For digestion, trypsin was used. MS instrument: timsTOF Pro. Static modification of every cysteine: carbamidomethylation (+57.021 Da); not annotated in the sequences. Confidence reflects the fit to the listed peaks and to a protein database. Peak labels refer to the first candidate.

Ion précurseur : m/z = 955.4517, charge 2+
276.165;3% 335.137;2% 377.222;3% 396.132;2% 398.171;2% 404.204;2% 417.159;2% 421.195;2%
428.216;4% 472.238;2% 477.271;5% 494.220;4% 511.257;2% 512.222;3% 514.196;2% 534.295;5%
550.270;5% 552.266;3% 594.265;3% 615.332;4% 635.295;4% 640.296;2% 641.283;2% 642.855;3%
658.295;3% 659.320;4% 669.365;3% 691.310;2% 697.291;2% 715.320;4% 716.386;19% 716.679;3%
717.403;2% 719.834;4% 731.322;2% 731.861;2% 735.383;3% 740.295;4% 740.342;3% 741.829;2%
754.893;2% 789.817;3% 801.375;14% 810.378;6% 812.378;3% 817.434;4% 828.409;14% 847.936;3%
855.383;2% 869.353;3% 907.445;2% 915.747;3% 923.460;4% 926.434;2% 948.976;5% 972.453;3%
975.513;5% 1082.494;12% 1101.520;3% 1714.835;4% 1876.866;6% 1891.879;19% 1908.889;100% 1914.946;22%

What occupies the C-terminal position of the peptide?
Arginine (R)

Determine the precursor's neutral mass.
1908.889 Da, which is the difference m/z − 1.00728 multiplied by 2.

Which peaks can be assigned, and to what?
550.270 = y(4), 697.291 = y(5) +M[Oxidation], 810.378 = y(6) +I, 1082.494 = y(9) +GSQ, 691.310 = y(12)^2 +EGI, 428.216 = b(4), 658.295 = b(6) +TE, 715.320 = b(7) +G, 828.409 = b(8) +I, 972.453 = b(10) +GS, 659.320 = y(12)-CH4SO^2, 511.257 = b(5)-H2O, 512.222 = b(5)-NH3, 640.296 = b(6)-H2O, 641.283 = b(6)-NH3

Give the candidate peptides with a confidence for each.
IANETEGIGSQIM[Oxidation]M[Oxidation]DLR
Probability correct: 0.99

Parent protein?
t-SNARE VTI1 (VTI1, Q04338), residues 140 to 156.

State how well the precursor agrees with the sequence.
The m/z should be 955.4533 in theory, so the error is -1.7 ppm.